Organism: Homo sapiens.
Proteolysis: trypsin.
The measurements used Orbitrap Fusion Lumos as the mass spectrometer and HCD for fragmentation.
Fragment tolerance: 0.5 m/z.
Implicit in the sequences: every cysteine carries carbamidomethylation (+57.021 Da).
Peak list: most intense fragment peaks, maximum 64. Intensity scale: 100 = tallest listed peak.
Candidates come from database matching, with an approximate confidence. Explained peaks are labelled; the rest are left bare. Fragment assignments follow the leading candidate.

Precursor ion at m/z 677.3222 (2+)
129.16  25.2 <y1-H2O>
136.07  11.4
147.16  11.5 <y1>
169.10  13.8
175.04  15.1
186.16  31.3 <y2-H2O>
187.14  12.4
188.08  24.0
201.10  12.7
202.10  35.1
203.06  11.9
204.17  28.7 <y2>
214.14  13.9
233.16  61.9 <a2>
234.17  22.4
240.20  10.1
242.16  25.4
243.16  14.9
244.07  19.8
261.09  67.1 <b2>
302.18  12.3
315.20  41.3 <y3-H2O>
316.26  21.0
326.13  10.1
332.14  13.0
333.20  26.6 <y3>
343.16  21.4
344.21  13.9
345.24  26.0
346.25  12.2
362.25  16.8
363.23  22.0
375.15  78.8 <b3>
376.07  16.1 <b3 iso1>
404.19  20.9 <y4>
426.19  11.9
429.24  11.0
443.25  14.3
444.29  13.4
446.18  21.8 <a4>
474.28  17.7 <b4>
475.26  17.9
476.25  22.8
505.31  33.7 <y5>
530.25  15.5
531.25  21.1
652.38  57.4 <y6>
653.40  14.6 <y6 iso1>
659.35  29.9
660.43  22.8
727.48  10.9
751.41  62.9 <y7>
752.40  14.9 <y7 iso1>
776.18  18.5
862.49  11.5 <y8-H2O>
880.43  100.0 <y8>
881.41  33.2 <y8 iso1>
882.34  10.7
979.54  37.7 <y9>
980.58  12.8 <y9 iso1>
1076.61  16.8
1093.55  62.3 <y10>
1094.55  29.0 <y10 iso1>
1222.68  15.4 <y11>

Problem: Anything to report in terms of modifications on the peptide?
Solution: Negative.

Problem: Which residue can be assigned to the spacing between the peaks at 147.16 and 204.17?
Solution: The match is glycine (G): gap 57.01, residue mass 57.02.

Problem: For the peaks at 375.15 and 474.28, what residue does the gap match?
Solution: They sit 99.13 apart, and that matches valine (V) (residue mass 99.07).

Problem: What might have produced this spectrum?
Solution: MENVEVFTAEGK
How sure: 0.99
Alternative assignments: none

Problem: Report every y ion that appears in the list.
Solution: y1, y2, y3, y4, y5, y6, y7, y8, y9, y10 and y11.